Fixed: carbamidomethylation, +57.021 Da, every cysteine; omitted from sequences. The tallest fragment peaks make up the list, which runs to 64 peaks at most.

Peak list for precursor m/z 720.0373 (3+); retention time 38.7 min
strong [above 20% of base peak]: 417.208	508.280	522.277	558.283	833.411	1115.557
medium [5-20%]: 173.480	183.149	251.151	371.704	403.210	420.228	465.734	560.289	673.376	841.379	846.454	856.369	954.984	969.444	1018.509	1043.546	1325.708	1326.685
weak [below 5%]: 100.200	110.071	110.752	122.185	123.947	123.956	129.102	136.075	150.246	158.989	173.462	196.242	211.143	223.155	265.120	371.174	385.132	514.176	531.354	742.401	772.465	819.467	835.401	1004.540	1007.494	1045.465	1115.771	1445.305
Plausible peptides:
* HIATHLCPIPGDDEASLALK | 0.90
Modified residues: only the fixed ones
Precursor mass error: +0.6 ppm
Backbone bonds with an ion: 9 of 19
Protein match: Curved DNA-binding protein Cdb4 (cdb4, B6JVH1)
Measured neutral mass: 2157.090 Da
Fragment matches:
- Imm-H, 110.07
- y1-H2O, 129.10
- int(PI-CO), 183.15
- int(PI), 211.14
- a2, 223.16
- b2, 251.15
- int(LCP), 371.17
- b7++, 417.21
- b8++, 465.73
- int(PGDDE), 514.18
- b9++, 522.28
- y5, 531.35
- y11++, 558.28
- b5, 560.29
- b6, 673.38
- b7, 833.41
- y8, 846.45
- y10, 1018.51
- b9, 1043.55
- y11, 1115.56
- y13, 1325.71

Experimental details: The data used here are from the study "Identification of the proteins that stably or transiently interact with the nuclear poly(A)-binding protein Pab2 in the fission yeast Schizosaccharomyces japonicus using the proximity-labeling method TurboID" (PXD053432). This one is from Schizosaccharomyces japonicus. Cells lysed in RIPA buffer; biotinylated proteins captured on streptavidin beads, trypsin-digested, desalted on SOLAµ plates; label-free nanoLC-MS/MS (Easy-nLC 1200, 60-min C18 gradient) on Orbitrap Fusion; MaxQuant search. Sample details: material: vegetative cells; genotype: parental strain (untagged); treatment: no bait (parental control); extract: streptavidin enrichment of biotinylated proteins. The proteins underwent trypsin digestion. How were the spectra acquired? On Orbitrap Fusion, using HCD.